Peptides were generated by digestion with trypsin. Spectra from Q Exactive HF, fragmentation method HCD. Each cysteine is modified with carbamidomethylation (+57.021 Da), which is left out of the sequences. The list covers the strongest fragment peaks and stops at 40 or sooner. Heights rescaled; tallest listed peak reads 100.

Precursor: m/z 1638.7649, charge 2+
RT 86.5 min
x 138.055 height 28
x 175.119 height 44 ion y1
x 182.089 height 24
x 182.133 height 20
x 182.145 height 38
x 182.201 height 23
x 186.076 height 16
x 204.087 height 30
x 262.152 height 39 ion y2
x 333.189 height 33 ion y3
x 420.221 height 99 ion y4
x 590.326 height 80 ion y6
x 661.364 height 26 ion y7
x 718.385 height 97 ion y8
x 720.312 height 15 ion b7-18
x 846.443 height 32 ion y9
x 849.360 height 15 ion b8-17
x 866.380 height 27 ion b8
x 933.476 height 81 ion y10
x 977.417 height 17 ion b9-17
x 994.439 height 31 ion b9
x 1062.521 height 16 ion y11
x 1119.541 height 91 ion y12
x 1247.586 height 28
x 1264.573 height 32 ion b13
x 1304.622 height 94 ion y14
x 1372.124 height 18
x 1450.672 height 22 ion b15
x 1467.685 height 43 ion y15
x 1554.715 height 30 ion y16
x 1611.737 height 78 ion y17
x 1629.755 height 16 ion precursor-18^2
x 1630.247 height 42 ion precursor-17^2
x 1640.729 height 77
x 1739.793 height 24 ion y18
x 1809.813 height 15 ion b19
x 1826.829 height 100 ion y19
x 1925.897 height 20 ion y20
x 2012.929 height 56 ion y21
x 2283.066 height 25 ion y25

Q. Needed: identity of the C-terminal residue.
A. Arginine, symbol R.

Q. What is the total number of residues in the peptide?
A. It has 34 residues.

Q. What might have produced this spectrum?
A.
#1 YGQGQGFQQGGGVSVSQGSYGQGESQGAGISASR (confident)

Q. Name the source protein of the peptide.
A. Peptidase S1 domain-containing protein (A0A8R2AL68), residues 1022 to 1055 (shared; other genes: 1).

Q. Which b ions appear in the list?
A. b8, b9, b13, b15 and b19.

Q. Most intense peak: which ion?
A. The ion y19 accounts for m/z 1826.829: the last 19 residues (SQGSYGQGESQGAGISASR), charge 1+.